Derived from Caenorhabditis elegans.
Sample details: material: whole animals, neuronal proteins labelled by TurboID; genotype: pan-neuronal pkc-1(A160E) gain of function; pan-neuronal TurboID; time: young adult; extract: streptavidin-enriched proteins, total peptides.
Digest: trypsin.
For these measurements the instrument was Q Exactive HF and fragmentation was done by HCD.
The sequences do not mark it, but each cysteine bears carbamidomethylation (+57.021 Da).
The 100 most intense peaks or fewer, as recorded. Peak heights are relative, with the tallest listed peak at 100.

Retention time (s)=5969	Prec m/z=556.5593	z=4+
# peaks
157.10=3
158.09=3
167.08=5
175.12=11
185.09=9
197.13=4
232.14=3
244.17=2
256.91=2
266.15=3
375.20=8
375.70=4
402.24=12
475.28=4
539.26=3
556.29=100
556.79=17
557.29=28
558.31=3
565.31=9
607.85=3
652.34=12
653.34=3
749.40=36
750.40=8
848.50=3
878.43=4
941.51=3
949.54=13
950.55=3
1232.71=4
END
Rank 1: KIHVQEITPSVIEPSYGIGR
Confidence in the match: very high, 99%
Not ruled out: -
Modified residues: none | Formula: C100H163N27O30 | Precursor mass error: +1.0 ppm | Bond coverage: 10 of 19 | Organism: Caenorhabditis elegans | Measured neutral mass: 2222.208 Da
Peak assignments: 157.10 int PS-CO | 158.09 y1-NH3+ | 167.08 int PS-H2O | 175.12 y1+ | 185.09 int PS | 232.14 y2+ | 375.20 y7++ | 375.70 y7++ 13C | 402.24 y4+ | 475.28 b8++ | 558.31 b10-H2O++ | 565.31 y5+ | 607.85 b11-H2O++ | 652.34 y6+ | 653.34 y6+ 13C | 749.40 y7+ | 750.40 y7+ 13C | 848.50 b7+ | 878.43 y8+ | 949.54 b8+ | 950.55 b8+ 13C | 1232.71 b11+